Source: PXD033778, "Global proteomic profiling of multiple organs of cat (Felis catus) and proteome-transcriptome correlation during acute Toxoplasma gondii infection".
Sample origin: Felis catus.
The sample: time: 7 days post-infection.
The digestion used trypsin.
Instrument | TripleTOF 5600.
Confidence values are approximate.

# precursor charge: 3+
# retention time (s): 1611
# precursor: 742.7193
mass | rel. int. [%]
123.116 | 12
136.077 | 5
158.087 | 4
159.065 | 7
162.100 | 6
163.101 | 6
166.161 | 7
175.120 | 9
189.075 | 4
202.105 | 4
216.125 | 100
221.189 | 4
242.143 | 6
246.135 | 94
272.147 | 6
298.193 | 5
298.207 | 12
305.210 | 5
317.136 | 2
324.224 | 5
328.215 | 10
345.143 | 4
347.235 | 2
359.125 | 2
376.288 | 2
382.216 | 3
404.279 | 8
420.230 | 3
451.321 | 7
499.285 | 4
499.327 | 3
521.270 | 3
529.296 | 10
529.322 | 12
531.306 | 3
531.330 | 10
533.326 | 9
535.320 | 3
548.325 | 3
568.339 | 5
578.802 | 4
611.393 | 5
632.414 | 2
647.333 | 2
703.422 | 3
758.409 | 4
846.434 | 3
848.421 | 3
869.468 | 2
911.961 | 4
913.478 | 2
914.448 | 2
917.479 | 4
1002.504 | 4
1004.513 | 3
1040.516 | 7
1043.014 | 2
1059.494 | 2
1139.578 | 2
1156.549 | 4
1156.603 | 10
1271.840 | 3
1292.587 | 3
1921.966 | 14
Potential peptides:
1. (itraq8)-VMYTDRPPSQTDAATLR, 0.90
Modified residues: an iTRAQ 8-plex tag on the N-terminus
Monoisotopic mass: 2225.1417 Da
Precursor error: -2.5 ppm
Bonds covered: 6 of 16
Protein: C3H1-type domain-containing protein (HELZ2, A0ABI7WUP9)
Observed mass: 2225.136 Da
Residues whose order the peaks leave open: Y3-D5, P7-D12, A13-L16
Identified fragments: y11 = 1156.603, y5 = 531.330, y1 = 175.120, b1 = 404.279, Y immonium = 136.077, y11^2 = 578.802, y15^2 = 846.434, b2 = 535.320, b12^2 = 848.421, y10-H2O^2 = 521.270, y11-NH3 = 1139.578, a1 = 376.288, b5 = 914.448